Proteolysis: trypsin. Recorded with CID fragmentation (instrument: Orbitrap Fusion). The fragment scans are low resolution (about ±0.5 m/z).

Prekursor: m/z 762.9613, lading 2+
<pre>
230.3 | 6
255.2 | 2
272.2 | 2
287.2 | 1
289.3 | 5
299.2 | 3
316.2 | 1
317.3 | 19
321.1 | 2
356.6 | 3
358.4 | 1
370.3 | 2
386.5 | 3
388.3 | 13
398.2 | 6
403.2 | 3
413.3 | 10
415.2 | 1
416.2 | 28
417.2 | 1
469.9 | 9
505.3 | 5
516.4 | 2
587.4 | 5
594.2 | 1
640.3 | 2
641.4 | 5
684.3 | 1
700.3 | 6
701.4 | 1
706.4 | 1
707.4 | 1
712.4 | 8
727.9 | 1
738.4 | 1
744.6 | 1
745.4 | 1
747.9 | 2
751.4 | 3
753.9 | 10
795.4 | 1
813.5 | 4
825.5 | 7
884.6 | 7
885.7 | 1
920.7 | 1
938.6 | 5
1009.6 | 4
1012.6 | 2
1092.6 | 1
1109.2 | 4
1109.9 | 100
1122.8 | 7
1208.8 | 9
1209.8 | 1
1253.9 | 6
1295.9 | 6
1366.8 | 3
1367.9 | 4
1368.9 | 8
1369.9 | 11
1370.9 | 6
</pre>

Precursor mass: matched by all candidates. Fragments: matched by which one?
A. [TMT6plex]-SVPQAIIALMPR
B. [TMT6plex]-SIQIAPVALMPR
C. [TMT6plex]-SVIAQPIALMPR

Best fit: A
Compare the matched b and y ions: 19 for A, 10 for B and 14 for C.

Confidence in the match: near certain
Assigned peaks:
272.2: y2+
403.2: y3+
516.4: y4+
587.4: y5+
700.3: y6+
813.5: y7+
884.6: y8+
1109.9: y10+
1208.8: y11+
317.3: b1+
416.2: b2+
641.4: b4+
712.4: b5+
825.5: b6+
938.6: b7+
1009.6: b8+
1122.8: b9+
1253.9: b10+
398.2: b2-H2O+
289.3: a1+
388.3: a2+
753.9: parent-H2O++
417.2: b2+ isotope
701.4: y6+ isotope
885.7: y8+ isotope
1209.8: y11+ isotope